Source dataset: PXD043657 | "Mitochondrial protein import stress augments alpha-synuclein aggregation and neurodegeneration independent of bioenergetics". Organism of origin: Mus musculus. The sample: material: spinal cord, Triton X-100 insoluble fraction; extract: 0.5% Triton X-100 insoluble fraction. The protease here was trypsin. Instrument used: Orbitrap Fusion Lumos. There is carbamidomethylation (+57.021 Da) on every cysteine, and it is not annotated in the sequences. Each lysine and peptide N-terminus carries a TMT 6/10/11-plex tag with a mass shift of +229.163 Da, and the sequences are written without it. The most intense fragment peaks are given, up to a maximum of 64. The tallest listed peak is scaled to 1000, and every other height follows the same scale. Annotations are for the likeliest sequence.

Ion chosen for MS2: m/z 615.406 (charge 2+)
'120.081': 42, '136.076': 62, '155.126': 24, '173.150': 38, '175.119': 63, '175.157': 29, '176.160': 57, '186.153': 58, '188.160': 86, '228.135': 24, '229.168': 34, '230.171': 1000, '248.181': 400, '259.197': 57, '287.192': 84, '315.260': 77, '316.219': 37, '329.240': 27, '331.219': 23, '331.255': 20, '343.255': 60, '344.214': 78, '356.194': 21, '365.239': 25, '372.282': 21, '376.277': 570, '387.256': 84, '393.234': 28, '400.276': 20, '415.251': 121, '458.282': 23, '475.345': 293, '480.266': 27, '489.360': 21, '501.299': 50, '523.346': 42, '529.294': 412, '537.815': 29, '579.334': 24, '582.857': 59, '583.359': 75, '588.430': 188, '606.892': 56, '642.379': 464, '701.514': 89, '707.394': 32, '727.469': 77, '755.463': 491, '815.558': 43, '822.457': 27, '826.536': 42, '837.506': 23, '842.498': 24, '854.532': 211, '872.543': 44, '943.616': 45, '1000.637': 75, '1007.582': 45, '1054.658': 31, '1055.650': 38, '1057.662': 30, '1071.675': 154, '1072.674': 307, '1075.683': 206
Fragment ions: 376.28 -> y1 +K, 475.35 -> y2 +V, 588.43 -> y3 +L, 701.51 -> y4 +L, 815.56 -> y5 +N, 943.62 -> y7 +GA, 287.19 -> b1 +G, 344.21 -> b2 +G, 415.25 -> b3 +A, 529.29 -> b4 +N, 642.38 -> b5 +L, 755.46 -> b6 +L, 854.53 -> b7 +V, 837.51 -> b7-17, 259.20 -> a1, 316.22 -> a2, 387.26 -> a3, 501.30 -> a4, 727.47 -> a6, 826.54 -> a7, 606.89 -> prec-17^2, 228.14 -> int NL, 356.19 -> int GANL, 230.17 -> cleaved tag
Peptide: GGANLLVK
Est. probability: 0.99
Close rivals: none close
Modifications: only the fixed ones
Chemical formula: C50[13C]8H102N12[15N]2O14
Calculated mass: 1228.7909 Da
Share of listed intensity explained: 65%
Taxon: Mus musculus
Neutral mass: 1228.797 Da